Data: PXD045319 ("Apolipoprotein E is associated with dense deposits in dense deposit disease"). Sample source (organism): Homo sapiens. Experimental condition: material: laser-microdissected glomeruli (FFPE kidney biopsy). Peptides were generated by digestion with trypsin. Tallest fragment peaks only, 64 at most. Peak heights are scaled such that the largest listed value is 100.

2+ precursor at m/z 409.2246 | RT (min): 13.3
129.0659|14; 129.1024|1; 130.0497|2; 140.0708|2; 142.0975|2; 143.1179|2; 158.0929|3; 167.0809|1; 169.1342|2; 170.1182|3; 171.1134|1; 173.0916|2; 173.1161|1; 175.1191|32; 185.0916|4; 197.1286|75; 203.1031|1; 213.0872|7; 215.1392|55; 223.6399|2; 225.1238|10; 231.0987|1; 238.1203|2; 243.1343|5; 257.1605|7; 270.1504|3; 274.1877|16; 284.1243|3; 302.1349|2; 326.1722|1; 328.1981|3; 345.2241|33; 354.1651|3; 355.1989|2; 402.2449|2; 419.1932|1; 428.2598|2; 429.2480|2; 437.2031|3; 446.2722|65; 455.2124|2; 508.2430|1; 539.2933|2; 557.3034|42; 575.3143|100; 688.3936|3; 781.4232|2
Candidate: ELETAVR
Confidence in the match: 0.70
Other candidates: ELEATVR [0.05]
Peaks accounted for (best match):
129.0659|14 "unknown"; 129.1024|1 "unknown"; 130.0497|2 "unknown"; 140.0708|2 "unknown"; 142.0975|2 "unknown"; 143.1179|2 "AV-CO internal"; 158.0929|3 "y1-NH3"; 167.0809|1 "unknown"; 169.1342|2 "unknown"; 170.1182|3 "unknown"; 171.1134|1 "AV internal"; 173.0916|2 "TA internal"; 173.1161|1 "unknown"; 175.1191|32 "y1"; 185.0916|4 "unknown"; 197.1286|75 "unknown"; 203.1031|1 "ET-CO internal"; 213.0872|7 "ET-H2O internal"; 215.1392|55 "a2"; 223.6399|2 "y4++"; 225.1238|10 "b2-H2O"; 231.0987|1 "ET internal"; 238.1203|2 "unknown"; 243.1343|5 "b2"; 257.1605|7 "y2-NH3"; 270.1504|3 "unknown"; 274.1877|16 "y2"; 284.1243|3 "ETA-H2O internal"; 302.1349|2 "ETA internal"; 326.1722|1 "unknown"; 328.1981|3 "y3-NH3"; 345.2241|33 "y3"; 354.1651|3 "b3-H2O"; 355.1989|2 "unknown"; 402.2449|2 "unknown"; 419.1932|1 "unknown"; 428.2598|2 "y4-H2O"; 429.2480|2 "y4-NH3"; 437.2031|3 "unknown"; 446.2722|65 "y4"; 455.2124|2 "b4-H2O"; 508.2430|1 "unknown"; 539.2933|2 "unknown"; 557.3034|42 "y5-H2O"; 575.3143|100 "y5"; 688.3936|3 "y6"; 781.4232|2 "unknown"